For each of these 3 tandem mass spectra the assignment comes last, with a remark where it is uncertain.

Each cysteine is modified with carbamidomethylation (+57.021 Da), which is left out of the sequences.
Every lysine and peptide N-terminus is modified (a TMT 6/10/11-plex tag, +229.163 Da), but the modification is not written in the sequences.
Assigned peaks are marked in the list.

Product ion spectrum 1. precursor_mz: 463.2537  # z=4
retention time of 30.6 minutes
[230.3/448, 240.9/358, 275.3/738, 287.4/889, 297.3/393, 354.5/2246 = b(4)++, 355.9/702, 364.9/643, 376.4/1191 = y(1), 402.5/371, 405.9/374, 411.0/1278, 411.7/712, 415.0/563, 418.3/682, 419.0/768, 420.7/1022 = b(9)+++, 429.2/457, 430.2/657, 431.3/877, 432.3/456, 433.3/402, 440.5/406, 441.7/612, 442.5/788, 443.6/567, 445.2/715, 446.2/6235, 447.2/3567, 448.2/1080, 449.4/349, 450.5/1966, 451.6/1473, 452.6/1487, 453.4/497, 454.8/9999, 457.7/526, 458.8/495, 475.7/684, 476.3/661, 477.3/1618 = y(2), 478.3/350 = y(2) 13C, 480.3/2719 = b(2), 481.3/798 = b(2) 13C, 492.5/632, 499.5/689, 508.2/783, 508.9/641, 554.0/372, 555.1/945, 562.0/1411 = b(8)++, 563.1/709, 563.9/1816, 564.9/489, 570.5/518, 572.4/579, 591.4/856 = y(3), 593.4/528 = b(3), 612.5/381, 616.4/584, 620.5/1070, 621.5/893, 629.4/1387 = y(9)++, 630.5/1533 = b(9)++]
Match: LHLNQN[+0.9840]GDHNTK
ID confidence: 95%

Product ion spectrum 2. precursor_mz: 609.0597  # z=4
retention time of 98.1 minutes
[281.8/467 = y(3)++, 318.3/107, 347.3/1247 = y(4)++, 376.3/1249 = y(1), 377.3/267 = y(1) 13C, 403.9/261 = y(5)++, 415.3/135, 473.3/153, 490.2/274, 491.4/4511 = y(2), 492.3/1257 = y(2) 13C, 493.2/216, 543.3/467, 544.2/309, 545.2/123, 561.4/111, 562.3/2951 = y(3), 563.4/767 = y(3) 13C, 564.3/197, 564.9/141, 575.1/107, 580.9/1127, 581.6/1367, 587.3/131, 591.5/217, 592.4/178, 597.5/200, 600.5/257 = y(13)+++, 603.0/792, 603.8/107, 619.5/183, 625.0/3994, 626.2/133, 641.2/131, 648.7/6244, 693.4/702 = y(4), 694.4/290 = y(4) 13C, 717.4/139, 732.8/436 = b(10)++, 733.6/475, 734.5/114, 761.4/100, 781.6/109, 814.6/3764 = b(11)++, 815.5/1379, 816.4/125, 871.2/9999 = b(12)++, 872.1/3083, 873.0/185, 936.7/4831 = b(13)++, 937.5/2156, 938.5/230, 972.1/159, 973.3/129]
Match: LEYNYN[+0.9840]SHNVYIMADK
ID confidence: 50%
Alternative assignments: LEYNYNSHN[+0.9840]VYIMADK, probability 30%; LEYN[+0.9840]YNSHNVYIMADK, probability 15%
Localization is not certain.

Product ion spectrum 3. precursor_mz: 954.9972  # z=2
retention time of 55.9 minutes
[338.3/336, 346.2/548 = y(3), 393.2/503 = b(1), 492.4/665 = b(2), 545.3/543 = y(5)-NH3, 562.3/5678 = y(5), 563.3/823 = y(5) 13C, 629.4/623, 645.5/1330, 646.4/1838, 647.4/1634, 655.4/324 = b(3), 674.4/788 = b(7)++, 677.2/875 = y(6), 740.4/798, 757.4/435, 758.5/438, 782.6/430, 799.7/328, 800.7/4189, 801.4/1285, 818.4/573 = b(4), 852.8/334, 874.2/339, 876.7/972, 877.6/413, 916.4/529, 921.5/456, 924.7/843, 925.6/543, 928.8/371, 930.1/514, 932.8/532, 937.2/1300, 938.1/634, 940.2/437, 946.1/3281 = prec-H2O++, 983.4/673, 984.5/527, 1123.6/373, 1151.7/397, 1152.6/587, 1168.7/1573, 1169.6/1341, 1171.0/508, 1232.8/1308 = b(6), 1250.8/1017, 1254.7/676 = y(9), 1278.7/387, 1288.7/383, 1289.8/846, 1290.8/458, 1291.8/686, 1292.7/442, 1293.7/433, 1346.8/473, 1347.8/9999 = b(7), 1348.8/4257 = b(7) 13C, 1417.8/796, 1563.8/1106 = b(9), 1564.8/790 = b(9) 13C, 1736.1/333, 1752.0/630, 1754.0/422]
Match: YVYYGKN[+0.9840]SEGNR
ID confidence: 99%

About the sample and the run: Source species: Homo sapiens. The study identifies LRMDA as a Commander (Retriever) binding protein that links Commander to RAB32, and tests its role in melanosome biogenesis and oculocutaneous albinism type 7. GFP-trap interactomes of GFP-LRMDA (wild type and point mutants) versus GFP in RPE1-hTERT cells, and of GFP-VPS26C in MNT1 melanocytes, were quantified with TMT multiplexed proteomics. GFP-trap pulldowns from stably transduced cells; on-bead reduction, alkylation, trypsin digestion; TMT 10plex/TMTpro16 labelling, pooling, high-pH RP fractionation; nano-LC Orbitrap Fusion SPS-MS3 data-dependent acquisition; Proteome Discoverer quantification. Sample conditions: material: GFP-trap pulldown from cultured cells; treatment: GFP-trap pull-down; method: TMT 10plex, high-pH fractionated, SPS-MS3, Proteome Discoverer result file. The digest was prepared with trypsin. Acquired with CID fragmentation. Fragments were measured at unit resolution, so match them within 0.5 m/z.